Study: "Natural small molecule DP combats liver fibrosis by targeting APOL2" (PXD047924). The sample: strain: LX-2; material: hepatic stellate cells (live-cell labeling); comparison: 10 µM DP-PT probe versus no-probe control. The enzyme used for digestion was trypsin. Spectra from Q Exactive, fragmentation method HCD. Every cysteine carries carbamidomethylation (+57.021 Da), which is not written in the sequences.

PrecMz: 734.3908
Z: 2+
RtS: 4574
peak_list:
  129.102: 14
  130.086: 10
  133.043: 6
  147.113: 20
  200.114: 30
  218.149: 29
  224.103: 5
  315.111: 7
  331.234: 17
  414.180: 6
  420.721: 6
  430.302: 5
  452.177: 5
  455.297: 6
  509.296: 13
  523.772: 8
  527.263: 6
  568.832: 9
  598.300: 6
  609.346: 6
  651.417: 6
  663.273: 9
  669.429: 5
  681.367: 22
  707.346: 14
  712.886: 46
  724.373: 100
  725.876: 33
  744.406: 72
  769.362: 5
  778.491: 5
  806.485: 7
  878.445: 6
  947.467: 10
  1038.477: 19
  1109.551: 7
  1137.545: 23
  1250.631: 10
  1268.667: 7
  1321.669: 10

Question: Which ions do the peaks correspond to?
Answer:
- 724.373: b7
- 744.406: y7
- 725.876: precursor-NH3++
- 200.114: b1
- 218.149: y2
- 1137.545: b11
- 147.113: y1
- 1038.477: b10
- 331.234: y3
- 707.346: b7-NH3
- 129.102: y1-H2O
- 1321.669: b13
- 1250.631: b12
- 130.086: y1-NH3
- 1109.551: a11
- 1268.667: y13
- 315.111: PGC internal
- 609.346: b6
- 598.300: PGCVLA internal
- 527.263: PGCVL internal
- 133.043: Imm-C(cam)
- 878.445: b9
- 414.180: PGCV internal
- 430.302: y4

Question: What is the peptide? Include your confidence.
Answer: (+43.01)-RPGAALDPGCVLAK
Confidence: strong

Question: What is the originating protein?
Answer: Acetyl-CoA carboxylase 1 (ACACA, Q13085), residues 804 to 817.

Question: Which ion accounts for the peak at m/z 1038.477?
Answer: Identity of m/z 1038.477: b10 - the first 10 residues (RPGAALDPGC), charge 1+.

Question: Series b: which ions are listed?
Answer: b1, b6, b7, b9, b10, b11, b12 and b13.